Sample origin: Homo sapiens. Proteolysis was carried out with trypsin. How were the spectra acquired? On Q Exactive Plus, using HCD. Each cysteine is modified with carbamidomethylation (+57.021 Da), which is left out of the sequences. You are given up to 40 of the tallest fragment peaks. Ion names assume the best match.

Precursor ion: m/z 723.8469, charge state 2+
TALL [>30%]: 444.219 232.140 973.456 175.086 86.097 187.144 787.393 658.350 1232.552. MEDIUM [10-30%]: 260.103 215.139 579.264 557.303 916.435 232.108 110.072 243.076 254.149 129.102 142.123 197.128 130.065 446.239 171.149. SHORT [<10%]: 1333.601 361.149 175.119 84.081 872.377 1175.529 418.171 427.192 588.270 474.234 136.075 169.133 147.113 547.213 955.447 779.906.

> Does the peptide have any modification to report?
Yes (oxidation on W4).

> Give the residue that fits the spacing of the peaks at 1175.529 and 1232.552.
Observed difference: 57.023. Matching residue: glycine (G). Residue mass: 57.021.

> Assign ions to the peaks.
175.119  y1 +R
232.140  y2 +G
444.219  y4 +PD
557.303  y5 +L
658.350  y6 +T
787.393  y7 +E
916.435  y8 +E
973.456  y9 +G
1175.529  y10 +W[Oxidation]
588.270  y10 2+
1232.552  y11 +G
1333.601  y12 +T
215.139  b2 +IT
474.234  b4 +GW[Oxidation]
427.192  y4-NH3
955.447  y9-H2O
579.264  y10-H2O 2+
197.128  b2-H2O
254.149  b3-H2O
872.377  b8-H2O
187.144  a2
446.239  a4
232.108  internal GW[Oxidation]-CO
260.103  internal GW[Oxidation]
361.149  internal TGW[Oxidation]
418.171  internal TGW[Oxidation]G
86.097  immonium L/I

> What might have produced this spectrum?
1. ITGW[Oxidation]GEETLPDGR: 90%